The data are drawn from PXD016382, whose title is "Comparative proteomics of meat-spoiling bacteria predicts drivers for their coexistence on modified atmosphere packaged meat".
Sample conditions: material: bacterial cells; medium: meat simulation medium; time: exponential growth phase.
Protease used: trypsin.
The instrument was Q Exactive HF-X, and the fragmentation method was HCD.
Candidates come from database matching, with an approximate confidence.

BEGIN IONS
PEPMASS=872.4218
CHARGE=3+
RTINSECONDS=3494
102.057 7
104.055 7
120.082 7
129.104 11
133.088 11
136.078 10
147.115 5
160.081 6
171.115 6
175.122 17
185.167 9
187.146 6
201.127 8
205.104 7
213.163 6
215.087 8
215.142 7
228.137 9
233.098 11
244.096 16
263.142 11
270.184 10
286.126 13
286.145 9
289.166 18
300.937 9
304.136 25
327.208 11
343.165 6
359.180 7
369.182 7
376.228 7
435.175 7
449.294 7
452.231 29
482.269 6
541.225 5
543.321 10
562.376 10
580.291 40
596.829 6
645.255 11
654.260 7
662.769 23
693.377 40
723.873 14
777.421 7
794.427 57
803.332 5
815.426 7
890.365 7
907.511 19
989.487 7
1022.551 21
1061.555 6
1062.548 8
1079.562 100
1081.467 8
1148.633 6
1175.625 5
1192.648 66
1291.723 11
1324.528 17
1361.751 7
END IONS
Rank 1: MTAMSSATDNANEVIGDLTLQYNR, 0.99
PTMs: none
Elemental formula: C107H175N31O41S2
Error: +16.5 ppm
Bonds covered: 13 of 23
Protein's organism: Brochothrix thermosphacta
Peaks accounted for: y1 (175.122), y2 (289.166), y3 (452.231), y4 (580.291), y5 (693.377), y6 (794.427), y7 (907.511), y9 (1079.562), y10 (1192.648), y10^2+ (596.829), y11 (1291.723), b2 (233.098), b3 (304.136), b4 (435.175), b13 (1324.528), y9-H2O (1061.555), y10-NH3 (1175.625), b2-H2O (215.087), b3-H2O (286.126), a2 (205.104), IG internal (171.115), VI-CO internal (185.167), LT-CO internal (187.146), VI internal (213.163), LT internal (215.142), NE internal (244.096), VIG internal (270.184), IGD internal (286.145), NEV internal (343.165), Imm-E (102.057), Imm-M (104.055), Imm-Y (136.078)